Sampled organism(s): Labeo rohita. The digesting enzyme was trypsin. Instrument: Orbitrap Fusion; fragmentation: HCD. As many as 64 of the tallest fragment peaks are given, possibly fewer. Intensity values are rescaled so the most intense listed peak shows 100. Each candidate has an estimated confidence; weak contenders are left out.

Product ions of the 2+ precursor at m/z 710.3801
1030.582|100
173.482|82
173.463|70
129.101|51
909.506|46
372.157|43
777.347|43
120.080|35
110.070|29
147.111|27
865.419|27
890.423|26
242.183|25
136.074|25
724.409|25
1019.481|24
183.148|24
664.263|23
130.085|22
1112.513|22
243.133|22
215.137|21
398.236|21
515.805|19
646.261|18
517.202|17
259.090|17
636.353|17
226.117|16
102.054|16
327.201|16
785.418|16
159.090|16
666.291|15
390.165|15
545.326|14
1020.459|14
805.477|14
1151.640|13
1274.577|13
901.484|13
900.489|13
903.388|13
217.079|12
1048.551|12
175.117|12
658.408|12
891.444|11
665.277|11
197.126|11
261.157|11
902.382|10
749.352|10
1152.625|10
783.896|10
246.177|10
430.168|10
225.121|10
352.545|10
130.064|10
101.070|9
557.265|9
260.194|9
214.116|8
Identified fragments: 101.070 immonium Q | 102.054 a1 | 120.080 immonium F | 129.101 y1-H2O | 130.085 y1-NH3 | 147.111 y1 | 215.137 a2 | 225.121 b2-H2O | 243.133 b2 | 246.177 y2 | 372.157 b3-H2O | 390.165 b3 | 515.805 y9²⁺ | 545.326 y5 | 658.408 y6 | 805.477 y7 | 1030.582 y9
Potential peptides:
1. EIM[+15.9949]PQFLEAVVK, 99%
Mods: oxidation on M3; Error: -1.6 ppm; Explained intensity: 32%; Backbone bonds with an ion: 7 of 11; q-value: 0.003; Source protein: 4-trimethylaminobutyraldehyde dehydrogenase (ROHU_014846, A0A498NRW6); Species: Labeo rohita; Order taken from the database: E1-I2, P4-Q5, E8-V10